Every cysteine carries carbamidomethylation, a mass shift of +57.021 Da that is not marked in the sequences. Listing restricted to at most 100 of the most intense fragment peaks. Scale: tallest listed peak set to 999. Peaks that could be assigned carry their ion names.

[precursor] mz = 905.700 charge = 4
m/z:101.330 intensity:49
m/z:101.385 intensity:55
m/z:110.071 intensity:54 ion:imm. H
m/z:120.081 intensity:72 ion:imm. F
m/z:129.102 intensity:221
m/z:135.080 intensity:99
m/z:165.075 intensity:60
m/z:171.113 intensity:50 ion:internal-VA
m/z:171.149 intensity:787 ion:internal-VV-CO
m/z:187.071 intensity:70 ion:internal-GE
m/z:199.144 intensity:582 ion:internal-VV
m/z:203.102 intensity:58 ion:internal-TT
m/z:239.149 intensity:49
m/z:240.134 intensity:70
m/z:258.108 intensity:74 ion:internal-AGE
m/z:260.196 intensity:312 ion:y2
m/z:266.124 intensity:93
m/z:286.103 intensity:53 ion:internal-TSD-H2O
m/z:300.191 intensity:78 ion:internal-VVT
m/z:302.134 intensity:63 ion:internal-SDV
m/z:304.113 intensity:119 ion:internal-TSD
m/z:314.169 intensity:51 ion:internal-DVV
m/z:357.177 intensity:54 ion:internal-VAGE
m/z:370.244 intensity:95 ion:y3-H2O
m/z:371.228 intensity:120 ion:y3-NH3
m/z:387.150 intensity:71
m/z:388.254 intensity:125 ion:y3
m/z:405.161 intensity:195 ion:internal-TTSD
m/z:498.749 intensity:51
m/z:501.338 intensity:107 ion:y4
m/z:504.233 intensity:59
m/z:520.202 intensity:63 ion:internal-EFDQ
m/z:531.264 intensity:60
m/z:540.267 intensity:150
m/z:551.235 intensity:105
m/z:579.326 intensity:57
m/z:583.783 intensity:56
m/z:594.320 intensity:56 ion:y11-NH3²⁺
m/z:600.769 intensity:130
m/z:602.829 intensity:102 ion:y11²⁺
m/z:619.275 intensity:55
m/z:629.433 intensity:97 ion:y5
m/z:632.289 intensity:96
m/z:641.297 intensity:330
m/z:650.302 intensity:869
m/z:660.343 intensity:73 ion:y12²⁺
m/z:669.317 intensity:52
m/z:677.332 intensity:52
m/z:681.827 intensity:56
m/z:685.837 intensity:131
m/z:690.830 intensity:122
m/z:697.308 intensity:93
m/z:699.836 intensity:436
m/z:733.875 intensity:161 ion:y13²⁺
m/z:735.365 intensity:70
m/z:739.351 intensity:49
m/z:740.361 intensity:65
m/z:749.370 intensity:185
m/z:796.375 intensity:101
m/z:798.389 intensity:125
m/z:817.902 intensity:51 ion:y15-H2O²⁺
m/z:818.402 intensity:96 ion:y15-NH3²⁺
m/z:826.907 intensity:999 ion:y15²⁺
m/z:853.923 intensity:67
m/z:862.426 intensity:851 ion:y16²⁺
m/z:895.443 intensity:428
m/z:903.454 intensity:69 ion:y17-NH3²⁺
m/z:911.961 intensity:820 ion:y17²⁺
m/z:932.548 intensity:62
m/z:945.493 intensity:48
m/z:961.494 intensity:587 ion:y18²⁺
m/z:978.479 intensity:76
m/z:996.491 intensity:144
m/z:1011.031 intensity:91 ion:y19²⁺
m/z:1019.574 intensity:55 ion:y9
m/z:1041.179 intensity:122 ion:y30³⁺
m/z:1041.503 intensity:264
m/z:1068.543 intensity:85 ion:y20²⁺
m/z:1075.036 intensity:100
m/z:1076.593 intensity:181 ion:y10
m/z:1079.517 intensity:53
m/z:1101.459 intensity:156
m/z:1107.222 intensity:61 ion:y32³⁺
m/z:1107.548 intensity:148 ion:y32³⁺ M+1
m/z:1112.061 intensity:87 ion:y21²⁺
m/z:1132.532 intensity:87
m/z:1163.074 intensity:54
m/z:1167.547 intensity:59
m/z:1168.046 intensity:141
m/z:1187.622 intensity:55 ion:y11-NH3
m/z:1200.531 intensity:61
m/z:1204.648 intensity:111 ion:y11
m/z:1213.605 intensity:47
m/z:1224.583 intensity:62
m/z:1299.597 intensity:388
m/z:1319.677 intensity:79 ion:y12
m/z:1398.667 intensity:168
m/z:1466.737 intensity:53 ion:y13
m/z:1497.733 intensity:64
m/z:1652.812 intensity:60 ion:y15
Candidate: NWVVTAAHCGVTTSDVVVAGEFDQGSSSEKIQKL
Confidence: almost certain, 99%
Share of listed intensity explained: 55%; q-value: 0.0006; Protein: Chymotrypsinogen A (P00766); Peptide ends: one end was not made by the enzyme; Order not shown by the fragments: N1-W2, T5-T13, G20-E21, S26-E29, K33-L34

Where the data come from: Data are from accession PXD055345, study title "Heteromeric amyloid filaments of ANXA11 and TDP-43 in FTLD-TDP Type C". Origin (species): Homo sapiens. The sample: material: prefrontal cortex, sarkosyl-insoluble filament extract; clinical group: FTLD-TDP type C; extract: sarkosyl-insoluble, chymotrypsin digest; fraction: 4. The protease used was chymotrypsin. Run on Q Exactive Plus, fragmented with HCD.